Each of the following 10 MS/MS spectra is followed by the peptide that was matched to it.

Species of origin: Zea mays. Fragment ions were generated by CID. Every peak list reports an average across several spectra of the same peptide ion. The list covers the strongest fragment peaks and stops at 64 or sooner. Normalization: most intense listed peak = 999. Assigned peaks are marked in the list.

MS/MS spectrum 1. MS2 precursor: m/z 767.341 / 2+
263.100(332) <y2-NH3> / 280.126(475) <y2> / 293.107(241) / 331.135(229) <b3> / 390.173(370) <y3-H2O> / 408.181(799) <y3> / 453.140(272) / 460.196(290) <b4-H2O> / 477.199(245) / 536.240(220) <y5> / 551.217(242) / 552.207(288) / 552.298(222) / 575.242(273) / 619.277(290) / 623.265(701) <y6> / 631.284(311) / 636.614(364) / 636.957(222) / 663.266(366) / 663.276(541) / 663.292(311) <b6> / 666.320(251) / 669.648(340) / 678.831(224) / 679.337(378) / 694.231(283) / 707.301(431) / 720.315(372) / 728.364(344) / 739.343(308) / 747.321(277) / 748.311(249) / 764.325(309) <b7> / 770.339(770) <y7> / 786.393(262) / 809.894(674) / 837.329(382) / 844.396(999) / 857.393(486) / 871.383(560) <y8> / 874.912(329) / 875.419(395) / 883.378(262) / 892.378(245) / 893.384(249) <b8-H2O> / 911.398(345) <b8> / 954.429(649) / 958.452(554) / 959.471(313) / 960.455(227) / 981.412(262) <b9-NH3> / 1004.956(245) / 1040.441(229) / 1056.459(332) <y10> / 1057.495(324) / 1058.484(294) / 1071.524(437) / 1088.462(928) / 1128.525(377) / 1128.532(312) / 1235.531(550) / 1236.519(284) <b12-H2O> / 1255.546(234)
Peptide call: GWSFGQTFSGAQFN
Est. probability: 0.99

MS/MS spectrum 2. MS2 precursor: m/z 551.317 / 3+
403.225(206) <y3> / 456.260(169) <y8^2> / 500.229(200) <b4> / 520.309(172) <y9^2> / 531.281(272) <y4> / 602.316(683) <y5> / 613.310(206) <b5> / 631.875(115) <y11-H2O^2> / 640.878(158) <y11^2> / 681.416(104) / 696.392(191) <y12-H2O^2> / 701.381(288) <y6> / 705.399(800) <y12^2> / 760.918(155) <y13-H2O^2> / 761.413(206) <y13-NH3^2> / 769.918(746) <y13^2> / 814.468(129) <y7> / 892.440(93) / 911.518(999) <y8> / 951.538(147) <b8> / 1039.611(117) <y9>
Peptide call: IEEQLKPLVAQLDR
Est. probability: 0.99

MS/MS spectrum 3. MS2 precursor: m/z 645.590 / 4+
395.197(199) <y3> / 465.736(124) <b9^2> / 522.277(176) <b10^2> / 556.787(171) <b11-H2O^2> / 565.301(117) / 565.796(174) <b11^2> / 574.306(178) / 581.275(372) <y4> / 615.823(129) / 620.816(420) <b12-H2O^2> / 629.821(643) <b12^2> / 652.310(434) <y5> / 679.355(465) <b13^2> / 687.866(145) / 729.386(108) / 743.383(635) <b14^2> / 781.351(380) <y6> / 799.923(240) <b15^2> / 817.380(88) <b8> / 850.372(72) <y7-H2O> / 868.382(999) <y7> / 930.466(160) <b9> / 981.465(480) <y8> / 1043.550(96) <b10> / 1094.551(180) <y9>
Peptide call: GVVHTHEGILSQVQILSEAWGYR
Est. probability: 0.99

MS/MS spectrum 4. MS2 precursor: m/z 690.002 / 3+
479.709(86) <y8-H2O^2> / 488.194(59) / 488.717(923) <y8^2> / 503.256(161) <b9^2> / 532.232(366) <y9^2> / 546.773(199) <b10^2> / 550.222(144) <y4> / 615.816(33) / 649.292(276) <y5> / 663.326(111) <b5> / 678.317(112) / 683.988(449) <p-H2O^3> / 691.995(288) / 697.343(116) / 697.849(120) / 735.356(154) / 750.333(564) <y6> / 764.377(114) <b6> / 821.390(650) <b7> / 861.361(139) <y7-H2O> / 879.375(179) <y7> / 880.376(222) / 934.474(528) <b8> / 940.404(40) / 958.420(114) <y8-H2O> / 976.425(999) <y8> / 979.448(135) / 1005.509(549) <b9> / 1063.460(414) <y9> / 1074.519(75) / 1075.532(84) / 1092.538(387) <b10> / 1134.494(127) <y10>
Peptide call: KYEEITGLASPETVENC(cam)K
Est. probability: 0.99

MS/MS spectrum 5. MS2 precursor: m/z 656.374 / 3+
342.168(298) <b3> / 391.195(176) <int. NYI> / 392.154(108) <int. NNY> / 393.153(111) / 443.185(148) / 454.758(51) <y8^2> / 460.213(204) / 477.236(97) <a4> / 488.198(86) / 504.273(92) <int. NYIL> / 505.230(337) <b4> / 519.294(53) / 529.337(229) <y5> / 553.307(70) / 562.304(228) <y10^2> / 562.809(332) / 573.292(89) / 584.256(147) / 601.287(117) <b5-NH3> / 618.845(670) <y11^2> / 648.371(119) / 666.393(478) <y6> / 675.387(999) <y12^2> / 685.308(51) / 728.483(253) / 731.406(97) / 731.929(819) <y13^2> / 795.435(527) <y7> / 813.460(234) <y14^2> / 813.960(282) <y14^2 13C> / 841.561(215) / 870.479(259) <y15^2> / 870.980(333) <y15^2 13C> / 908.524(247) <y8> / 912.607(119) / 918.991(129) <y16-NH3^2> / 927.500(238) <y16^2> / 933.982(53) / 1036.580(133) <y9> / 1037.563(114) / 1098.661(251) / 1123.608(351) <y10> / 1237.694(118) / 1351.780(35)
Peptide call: INNYILLSQLEHGLLAR
Est. probability: 0.99

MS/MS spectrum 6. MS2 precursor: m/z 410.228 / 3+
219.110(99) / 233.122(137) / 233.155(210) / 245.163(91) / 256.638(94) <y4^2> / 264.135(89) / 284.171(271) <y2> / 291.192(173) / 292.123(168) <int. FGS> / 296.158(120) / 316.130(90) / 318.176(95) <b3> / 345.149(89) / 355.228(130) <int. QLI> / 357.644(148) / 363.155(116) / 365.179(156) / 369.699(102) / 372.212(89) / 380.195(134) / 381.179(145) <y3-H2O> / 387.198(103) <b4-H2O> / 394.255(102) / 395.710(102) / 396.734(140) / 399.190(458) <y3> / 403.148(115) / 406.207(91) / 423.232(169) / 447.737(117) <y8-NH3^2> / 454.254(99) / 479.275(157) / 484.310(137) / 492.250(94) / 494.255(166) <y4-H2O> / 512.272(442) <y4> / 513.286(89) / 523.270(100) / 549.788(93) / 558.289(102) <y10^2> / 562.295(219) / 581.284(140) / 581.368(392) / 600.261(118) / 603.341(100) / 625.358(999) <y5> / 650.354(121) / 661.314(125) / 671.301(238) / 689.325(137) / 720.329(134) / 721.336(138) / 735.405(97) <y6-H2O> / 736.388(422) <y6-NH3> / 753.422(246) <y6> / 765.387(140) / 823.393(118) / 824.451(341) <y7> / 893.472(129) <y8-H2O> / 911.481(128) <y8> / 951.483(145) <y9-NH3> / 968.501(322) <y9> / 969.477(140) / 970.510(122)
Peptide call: IFGSAQLIDHK
Est. probability: 0.99

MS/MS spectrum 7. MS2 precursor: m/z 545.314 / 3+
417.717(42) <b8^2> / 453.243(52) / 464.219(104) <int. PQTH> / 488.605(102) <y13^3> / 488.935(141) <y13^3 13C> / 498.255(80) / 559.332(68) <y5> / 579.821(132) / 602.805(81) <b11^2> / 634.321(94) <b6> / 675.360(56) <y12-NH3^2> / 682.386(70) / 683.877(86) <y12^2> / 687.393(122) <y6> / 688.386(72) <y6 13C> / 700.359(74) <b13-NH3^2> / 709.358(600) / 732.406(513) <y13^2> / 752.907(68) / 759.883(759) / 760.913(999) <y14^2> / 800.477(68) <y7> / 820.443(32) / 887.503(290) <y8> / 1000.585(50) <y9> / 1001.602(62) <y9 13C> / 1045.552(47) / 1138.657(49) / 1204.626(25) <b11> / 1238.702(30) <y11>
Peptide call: IGPQTHISLQELVAK
Est. probability: 0.99

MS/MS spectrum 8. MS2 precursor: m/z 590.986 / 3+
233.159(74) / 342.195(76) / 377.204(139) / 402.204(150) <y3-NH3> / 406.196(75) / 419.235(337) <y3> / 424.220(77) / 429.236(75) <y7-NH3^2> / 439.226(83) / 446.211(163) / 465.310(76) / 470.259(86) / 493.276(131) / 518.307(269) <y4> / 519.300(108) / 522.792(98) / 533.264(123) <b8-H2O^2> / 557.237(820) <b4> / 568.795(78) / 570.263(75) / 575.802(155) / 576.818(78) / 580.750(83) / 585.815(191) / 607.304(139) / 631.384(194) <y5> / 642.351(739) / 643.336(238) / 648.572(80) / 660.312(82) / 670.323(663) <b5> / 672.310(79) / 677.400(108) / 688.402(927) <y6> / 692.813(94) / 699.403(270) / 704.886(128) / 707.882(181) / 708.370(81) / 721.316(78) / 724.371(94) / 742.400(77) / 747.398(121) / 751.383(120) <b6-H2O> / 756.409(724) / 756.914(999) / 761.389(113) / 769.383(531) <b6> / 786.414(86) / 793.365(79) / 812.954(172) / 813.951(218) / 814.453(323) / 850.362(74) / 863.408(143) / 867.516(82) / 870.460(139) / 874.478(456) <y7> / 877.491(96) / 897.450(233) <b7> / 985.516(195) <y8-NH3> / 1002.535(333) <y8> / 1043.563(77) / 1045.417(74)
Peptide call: HYQQLVQWGLVPFR
Est. probability: 0.99

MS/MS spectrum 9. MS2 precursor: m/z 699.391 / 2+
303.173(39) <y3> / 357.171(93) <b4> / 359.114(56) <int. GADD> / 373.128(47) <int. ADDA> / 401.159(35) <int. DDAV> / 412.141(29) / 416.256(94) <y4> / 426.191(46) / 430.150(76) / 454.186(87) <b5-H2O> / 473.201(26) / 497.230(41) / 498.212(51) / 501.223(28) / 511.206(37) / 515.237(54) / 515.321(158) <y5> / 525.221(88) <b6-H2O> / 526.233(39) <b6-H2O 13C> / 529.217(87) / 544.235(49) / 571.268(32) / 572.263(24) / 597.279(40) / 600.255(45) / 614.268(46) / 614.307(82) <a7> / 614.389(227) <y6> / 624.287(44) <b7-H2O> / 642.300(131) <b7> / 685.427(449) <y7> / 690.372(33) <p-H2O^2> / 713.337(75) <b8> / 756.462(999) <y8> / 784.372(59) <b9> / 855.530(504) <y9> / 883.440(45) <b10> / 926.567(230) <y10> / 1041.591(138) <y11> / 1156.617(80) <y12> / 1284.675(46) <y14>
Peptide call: LGADDAVAAVVLAGR
Est. probability: 0.99

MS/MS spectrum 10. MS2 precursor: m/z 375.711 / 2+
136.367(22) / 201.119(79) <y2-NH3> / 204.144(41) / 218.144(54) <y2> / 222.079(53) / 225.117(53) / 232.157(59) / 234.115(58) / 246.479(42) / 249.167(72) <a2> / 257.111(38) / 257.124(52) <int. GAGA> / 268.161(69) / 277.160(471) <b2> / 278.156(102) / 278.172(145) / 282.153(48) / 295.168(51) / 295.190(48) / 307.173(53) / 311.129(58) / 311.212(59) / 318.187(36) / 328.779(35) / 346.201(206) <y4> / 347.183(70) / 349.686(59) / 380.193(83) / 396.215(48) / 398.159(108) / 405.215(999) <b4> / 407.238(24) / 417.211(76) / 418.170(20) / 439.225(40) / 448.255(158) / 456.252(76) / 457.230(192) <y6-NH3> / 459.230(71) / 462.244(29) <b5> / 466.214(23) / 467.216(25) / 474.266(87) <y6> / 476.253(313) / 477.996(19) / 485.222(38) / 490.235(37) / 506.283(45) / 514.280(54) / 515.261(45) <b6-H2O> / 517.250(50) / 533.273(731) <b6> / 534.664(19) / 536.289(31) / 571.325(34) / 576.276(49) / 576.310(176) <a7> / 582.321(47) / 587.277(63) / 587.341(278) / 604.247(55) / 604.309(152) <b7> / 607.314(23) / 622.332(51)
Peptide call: IYGAGAAK
Est. probability: 0.90